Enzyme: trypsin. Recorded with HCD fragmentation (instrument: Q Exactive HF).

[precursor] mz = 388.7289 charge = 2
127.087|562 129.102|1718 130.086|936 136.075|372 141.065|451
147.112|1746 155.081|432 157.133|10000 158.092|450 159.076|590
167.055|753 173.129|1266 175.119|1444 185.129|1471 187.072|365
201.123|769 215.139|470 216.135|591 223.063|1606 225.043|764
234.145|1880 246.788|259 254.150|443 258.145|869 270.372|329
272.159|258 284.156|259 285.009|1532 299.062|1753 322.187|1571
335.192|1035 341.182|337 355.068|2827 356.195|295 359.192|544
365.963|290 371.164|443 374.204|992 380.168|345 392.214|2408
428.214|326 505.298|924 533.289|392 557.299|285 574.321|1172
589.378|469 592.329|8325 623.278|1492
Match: AISLGTSK
ID confidence: high
Modifications: none; Precursor mass error: -0.9 ppm; Intensity explained: 65%; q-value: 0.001; Measured neutral mass: 775.443 Da; Order not shown by the fragments: A1-I2
Annotation:
- 157.133: a(2)+
- 592.329: y(6)+
- 392.214: y(4)+
- 234.145: y(2)+
- 147.112: y(1)+
- 129.102: y(1)-H2O+
- 185.129: b(2)+
- 173.129: internal IS-CO
- 574.321: y(6)-H2O+
- 335.192: y(3)+
- 374.204: y(4)-H2O+
- 130.086: y(1)-NH3+
- 505.298: y(5)+
- 258.145: internal SLG
- 201.123: internal IS
- 216.135: y(2)-H2O+
- 159.076: internal GT
- 359.192: internal SLGT
- 141.065: internal GT-H2O
- 254.150: b(3)-H2O+
- 272.159: b(3)+